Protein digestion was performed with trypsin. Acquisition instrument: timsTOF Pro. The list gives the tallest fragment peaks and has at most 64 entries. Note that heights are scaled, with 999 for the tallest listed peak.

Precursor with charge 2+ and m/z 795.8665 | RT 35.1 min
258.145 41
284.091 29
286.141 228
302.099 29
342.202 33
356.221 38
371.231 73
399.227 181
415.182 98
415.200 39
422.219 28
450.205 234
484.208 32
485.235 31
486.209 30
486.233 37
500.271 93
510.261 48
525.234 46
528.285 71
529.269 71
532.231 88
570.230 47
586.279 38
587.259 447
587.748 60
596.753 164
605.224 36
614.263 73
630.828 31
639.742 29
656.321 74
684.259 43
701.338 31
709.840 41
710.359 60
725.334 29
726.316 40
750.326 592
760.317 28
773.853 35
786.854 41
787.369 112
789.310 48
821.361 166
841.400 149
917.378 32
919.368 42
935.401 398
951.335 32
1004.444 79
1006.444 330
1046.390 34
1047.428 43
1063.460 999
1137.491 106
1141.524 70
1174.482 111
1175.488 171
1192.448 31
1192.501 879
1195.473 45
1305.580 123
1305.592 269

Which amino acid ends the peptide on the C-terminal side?
K (lysine).

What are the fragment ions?
450.205: y3+, 587.259: y4+, 750.326: y5+, 821.361: y6+, 935.401: y7+, 1006.444: y8+, 1063.460: y9+, 532.231: y9++, 1192.501: y10+, 596.753: y10++, 1305.592: y11+, 709.840: y12++, 286.141: b3+, 399.227: b4+, 656.321: b7+, 841.400: b9+, 1141.524: b11+, 570.230: y4-NH3+, 917.378: y7-H2O+, 1174.482: y10-H2O+, 1175.488: y10-NH3+, 587.748: y10-H2O++, 701.338: y12-NH3++, 510.261: b5-H2O+, 258.145: a3+, 371.231: a4+, 786.854: parent-H2O++, 342.202: int(DLL), 486.209: int(NAYH)

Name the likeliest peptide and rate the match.
GDLLEGANAYHC[Propionamide]EK (very strong)

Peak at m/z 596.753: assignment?
At m/z 596.753 the ion is y10++, which denotes the last 10 residues (EGANAYHCEK), charge 2+.

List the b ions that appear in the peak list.
b3, b4, b7, b9 and b11.

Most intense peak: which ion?
The signal at m/z 1063.460 is annotated y9+: the last 9 residues (GANAYHCEK), charge 1+.